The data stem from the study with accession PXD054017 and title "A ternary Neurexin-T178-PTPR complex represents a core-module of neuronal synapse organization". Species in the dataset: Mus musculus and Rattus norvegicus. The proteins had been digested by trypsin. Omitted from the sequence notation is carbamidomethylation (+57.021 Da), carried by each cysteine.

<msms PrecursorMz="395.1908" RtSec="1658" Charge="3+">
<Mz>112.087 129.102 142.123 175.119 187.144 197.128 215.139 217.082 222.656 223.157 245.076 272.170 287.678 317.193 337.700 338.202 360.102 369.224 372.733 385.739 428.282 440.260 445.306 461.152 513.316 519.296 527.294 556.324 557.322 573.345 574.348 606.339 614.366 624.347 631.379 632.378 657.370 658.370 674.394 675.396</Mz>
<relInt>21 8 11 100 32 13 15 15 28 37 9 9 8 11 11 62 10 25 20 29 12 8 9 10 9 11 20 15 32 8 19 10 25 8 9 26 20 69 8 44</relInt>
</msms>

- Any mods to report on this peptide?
  None to report.

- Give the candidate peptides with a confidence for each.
  TDEDVPSAPPR [almost certain]

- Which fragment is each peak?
  112.087  immonium R-NH3
175.119  y1
217.082  b2
272.170  y2
360.102  internal-DED
369.224  y3
440.260  y4
461.152  b4
527.294  y5
606.339  y6-H2O
624.347  y6

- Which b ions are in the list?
  b2 and b4.

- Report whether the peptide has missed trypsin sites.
  No site was missed.